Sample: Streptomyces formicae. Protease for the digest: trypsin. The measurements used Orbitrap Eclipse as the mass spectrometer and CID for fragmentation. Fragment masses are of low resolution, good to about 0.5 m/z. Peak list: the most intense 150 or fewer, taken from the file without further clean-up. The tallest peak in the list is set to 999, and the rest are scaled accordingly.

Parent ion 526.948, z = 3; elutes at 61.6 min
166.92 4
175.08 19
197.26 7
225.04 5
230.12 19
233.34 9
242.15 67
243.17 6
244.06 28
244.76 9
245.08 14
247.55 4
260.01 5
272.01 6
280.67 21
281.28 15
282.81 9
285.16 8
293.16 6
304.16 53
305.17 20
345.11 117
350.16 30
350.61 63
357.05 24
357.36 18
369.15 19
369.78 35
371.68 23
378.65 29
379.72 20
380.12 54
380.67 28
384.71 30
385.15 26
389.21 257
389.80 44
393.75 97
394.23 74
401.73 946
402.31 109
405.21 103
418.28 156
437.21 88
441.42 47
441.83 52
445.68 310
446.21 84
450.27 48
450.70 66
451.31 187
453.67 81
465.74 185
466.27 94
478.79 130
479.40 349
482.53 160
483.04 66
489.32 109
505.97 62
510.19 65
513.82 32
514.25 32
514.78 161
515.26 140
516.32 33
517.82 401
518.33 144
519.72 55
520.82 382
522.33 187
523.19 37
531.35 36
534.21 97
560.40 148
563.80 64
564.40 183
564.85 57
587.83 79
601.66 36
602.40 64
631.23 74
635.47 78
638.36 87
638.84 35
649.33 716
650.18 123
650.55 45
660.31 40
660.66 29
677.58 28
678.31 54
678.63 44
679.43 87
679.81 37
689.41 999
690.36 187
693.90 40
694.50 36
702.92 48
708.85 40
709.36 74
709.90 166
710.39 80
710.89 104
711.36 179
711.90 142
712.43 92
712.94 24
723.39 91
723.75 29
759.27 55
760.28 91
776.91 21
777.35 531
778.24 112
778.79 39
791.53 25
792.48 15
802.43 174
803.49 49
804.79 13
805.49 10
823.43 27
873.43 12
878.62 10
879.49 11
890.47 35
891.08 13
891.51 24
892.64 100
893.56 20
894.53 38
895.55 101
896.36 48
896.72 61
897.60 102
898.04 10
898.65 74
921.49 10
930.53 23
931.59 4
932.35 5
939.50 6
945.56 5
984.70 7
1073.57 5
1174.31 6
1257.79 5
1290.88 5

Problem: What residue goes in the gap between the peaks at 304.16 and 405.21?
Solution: A residue mass of 101.05, that of threonine (T), matches the observed gap of 101.05.

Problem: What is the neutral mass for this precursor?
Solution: Neutral mass: 1577.822 Da; formula: (m/z − 1.00728) × 3.

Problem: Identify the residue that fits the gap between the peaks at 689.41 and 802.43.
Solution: It works out to 113.02, which fits leucine or isoleucine (L/I) (residue mass 113.08).

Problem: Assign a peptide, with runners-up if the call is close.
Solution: [TMTpro]-IAAEIQDETER
Certainty: confident, 99%
Not ruled out: -

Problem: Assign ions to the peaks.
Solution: 304.16: y2, 389.21: y6^2, 401.73: b5^2, 405.21: y3, 418.28: b1, 437.21: y7-NH3^2 or y7-H2O^2, 445.68: y7^2, 465.74: b6^2, 489.32: b2, 520.82: p-H2O^3, 534.21: y4, 560.40: b3, 587.83: b8^2, 638.36: b9^2, 649.33: y5, 650.18: y5 13C, 689.41: b4, 690.36: b4 13C, 702.92: b10^2, 760.28: y6-NH3, 777.35: y6, 778.24: y6 13C, 802.43: b5, 803.49: b5 13C, 890.47: y7, 930.53: b6, 931.59: b6 13C

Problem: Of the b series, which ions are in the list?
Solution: b1, b2, b3, b4, b5, b6, b8, b9 and b10.

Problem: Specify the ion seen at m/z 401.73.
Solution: The m/z 401.73 peak is b5^2, meaning the first 5 residues (IAAEI), charge 2+.

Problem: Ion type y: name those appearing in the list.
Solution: y2, y3, y4, y5, y6 and y7.

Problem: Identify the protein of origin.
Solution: DUF7455 domain-containing protein (KY5_5955c, A0A291QHQ0), residues 53 to 63.